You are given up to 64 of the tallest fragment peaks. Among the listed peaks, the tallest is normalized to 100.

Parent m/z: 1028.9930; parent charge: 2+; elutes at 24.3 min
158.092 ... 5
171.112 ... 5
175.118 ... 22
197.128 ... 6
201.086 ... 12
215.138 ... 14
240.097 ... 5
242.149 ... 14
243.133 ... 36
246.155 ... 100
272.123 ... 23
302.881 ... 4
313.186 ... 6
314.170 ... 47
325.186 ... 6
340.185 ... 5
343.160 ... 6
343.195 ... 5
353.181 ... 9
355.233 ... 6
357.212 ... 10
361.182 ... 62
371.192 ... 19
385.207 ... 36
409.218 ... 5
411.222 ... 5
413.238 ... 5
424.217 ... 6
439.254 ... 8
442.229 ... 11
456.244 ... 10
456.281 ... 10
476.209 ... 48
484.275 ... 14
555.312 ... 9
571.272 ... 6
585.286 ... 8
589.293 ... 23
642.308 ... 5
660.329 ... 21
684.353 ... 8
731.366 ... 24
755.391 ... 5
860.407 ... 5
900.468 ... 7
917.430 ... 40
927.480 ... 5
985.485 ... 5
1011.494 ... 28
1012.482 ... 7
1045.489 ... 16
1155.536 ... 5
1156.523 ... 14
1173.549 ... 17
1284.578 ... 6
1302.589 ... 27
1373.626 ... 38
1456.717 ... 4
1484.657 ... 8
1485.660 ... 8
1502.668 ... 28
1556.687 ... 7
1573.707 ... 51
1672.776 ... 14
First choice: LEAAVAEAEQQGEAALS[+27.9949]DAR [90%]
Modifications: formylation on S17
Chemical formula: C84H137N25O35
Precursor error: +0.3 ppm
Explained intensity: 83%
Cleavages seen: 18 of 19
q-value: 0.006
Measured neutral mass: 2055.971 Da
Order not shown by the fragments: L1-E2
Ions assigned: 158.092 = y1-NH3 | 171.112 = AV internal | 175.118 = y1 | 201.086 = EA internal | 215.138 = a2 | 242.149 = AAV internal | 243.133 = b2 | 246.155 = y2 | 272.123 = EAA internal | 313.186 = AAVA internal | 314.170 = b3 | 357.212 = a4 | 361.182 = y3 | 371.192 = EAAV internal | 385.207 = b4 | 456.281 = a5 | 476.209 = y4 | 484.275 = b5 | 555.312 = b6 | 589.293 = y5 | 660.329 = y6 | 684.353 = b7 | 731.366 = y7 | 755.391 = b8 | 860.407 = y8 | 917.430 = y9 | 1045.489 = y10 | 1155.536 = y11-H2O | 1156.523 = y11-NH3 | 1173.549 = y11 | 1284.578 = y12-H2O | 1302.589 = y12 | 1373.626 = y13 | 1484.657 = y14-H2O | 1485.660 = y14-H2O isotope | 1502.668 = y14 | 1556.687 = y15-NH3 | 1573.707 = y15 | 1672.776 = y16

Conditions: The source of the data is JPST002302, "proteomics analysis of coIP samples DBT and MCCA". Organism(s): Mus musculus. Sample details: genotype: wild type; treatment: anti-MCCA antibody pull-down. Proteins were digested with trypsin. Acquisition: HCD on Q Exactive.